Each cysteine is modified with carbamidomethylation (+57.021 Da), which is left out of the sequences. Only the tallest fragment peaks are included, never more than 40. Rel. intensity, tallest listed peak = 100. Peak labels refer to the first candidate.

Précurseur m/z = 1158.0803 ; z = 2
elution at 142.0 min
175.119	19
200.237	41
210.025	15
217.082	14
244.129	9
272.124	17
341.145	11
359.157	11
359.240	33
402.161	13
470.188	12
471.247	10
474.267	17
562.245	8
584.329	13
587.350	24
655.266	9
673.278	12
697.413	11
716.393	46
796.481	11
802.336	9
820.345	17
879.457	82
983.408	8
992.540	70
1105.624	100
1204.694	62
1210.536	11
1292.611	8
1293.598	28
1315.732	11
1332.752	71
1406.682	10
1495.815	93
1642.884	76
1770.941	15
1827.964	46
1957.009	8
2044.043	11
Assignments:
175.119,y1+
359.240,y3+
474.267,y4+
587.350,y5+
716.393,y6+
879.457,y7+
992.540,y8+
1105.624,y9+
1204.694,y10+
1332.752,y11+
1495.815,y12+
1642.884,y13+
1770.941,y14+
1827.964,y15+
1957.009,y16+
2044.043,y17+
272.124,b3+
359.157,b4+
673.278,b7+
820.345,b8+
983.408,b9+
1210.536,b11+
1315.732,y11-NH3+
341.145,b4-H2O+
470.188,b5-H2O+
655.266,b7-H2O+
802.336,b8-H2O+
244.129,a3+
217.082,int. SE
402.161,int. SEGQ
Best candidate: DGVSEGQFYQVLLYELDAIR
Estimated probability: 0.99
Alternatives: none
Modified residues: none; Formula: C105H159N25O34; Intensity explained: 86%; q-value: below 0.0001; Precursor neutral mass: 2314.146 Da; Order taken from the database: D1-V3, A18-I19

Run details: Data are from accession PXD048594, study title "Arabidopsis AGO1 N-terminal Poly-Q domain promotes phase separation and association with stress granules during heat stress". The sample analysed here came from Arabidopsis thaliana. Recorded for this sample: material: seedlings, GFP immunoprecipitate. Cleaved with trypsin. Instrument of acquisition: Q Exactive Plus.